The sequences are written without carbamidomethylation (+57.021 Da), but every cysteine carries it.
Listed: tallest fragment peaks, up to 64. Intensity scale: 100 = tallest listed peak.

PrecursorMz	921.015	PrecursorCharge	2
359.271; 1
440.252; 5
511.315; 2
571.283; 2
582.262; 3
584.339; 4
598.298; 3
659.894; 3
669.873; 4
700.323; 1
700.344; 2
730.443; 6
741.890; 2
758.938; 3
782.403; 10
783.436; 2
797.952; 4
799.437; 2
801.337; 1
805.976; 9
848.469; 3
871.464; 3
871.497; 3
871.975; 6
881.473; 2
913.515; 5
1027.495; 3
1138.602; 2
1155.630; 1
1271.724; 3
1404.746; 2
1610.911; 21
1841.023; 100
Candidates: {"VMPKDEQALVSGINIVK": "very likely"}
Chemical formula: C81H141N21O25S
Bond coverage: 6 of 16
From protein: Large ribosomal subunit protein uL24 (rplX, Q57CR9)
Taxon: Brucella abortus
Measured neutral mass: 1840.015 Da
Interpreted peaks: 359.271 y3; 571.283 b5; 700.323 b6; 730.443 y7; 741.890 b14++; 871.464 y16++; 1610.911 y15; 1841.023 precursor

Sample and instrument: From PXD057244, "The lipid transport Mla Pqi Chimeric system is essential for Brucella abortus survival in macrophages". Species of origin: Brucella abortus. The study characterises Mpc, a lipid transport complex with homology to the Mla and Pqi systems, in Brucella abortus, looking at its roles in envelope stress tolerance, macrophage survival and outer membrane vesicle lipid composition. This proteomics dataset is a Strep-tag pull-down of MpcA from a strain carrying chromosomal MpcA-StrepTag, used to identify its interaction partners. Protease used: trypsin. The instrument was timsTOF Pro.